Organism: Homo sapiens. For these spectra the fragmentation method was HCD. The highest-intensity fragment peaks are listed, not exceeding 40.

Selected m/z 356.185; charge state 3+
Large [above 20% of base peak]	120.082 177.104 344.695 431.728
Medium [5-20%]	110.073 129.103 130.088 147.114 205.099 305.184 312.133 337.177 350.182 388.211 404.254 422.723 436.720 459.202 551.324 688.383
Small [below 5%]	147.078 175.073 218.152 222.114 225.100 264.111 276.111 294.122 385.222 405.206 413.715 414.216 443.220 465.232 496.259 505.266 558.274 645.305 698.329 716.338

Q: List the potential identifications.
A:
#1 GFSSHFVSAK - firm

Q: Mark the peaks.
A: 431.73: y8²⁺; 177.10: a2; 120.08: immonium F; 344.70: y6²⁺; 551.32: y5; 388.21: y7²⁺; 205.10: b2; 129.10: y1-H2O; 422.72: y8-H2O²⁺; 147.11: y1; 312.13: int. SSH; 305.18: y3; 350.18: precursor-H2O³⁺; 688.38: y6; 337.18: y9³⁺; 110.07: immonium H; 404.25: y4; 130.09: y1-NH3; 459.20: int. FSSH; 294.12: int. SSH-H2O; 147.08: int. SS-CO; 218.15: y2; 175.07: int. SS; 225.10: int. SH; 496.26: y9-H2O²⁺; 505.27: y9²⁺